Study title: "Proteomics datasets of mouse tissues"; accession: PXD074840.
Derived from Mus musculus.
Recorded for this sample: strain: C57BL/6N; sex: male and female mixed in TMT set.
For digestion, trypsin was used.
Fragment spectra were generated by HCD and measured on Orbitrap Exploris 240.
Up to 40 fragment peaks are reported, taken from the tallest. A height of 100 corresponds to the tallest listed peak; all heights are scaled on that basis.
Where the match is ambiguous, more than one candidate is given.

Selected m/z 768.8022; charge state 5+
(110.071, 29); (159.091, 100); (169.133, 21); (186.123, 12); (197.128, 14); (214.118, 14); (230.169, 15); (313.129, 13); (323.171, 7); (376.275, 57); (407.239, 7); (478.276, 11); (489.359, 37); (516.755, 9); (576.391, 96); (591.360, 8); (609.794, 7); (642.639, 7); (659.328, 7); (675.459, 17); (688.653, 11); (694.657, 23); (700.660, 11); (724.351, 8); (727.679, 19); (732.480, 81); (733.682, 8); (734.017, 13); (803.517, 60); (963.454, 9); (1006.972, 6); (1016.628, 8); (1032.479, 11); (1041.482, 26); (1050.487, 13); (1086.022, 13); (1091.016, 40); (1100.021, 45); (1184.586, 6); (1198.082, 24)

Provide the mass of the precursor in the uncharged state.
The m/z less the proton mass (1.00728), all multiplied by 5, is 3838.975 Da.

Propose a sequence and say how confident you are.
LGVHALSC(+57.02)HGWVLGEHGDSSVPVWSGVNVAGVSLK(+229.16)
Probability correct: 99%

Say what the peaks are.
110.071 is Imm-H | 159.091 is Imm-W | 169.133 is internal VP-CO | 186.123 is internal VN-CO | 197.128 is internal VP | 214.118 is internal VN | 230.169 is whole tag | 376.275 is y1 | 407.239 is b4 | 478.276 is b5 | 489.359 is y2 | 516.755 is b10^2 | 576.391 is y3 | 591.360 is b6 | 609.794 is b11^2 | 642.639 is b18^3 | 659.328 is b12^2 | 675.459 is y4 | 700.660 is b20^3 | 732.480 is y5 | 733.682 is b21^3 | 734.017 is b21^3 M+1 | 803.517 is y6 | 963.454 is b18^2 | 1006.972 is b19^2 | 1016.628 is y8 | 1041.482 is b20-H2O^2 | 1050.487 is b20^2 | 1091.016 is b21-H2O^2 | 1100.021 is b21^2 | 1198.082 is b23^2

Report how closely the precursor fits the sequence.
Using the theoretical m/z of 768.8029, one obtains an error of -0.9 ppm.

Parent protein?
L-lactate dehydrogenase A chain (Ldha, P06151), residues 178 to 212.

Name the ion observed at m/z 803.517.
m/z 803.517 is y6: the last 6 residues (AGVSLK), charge 1+.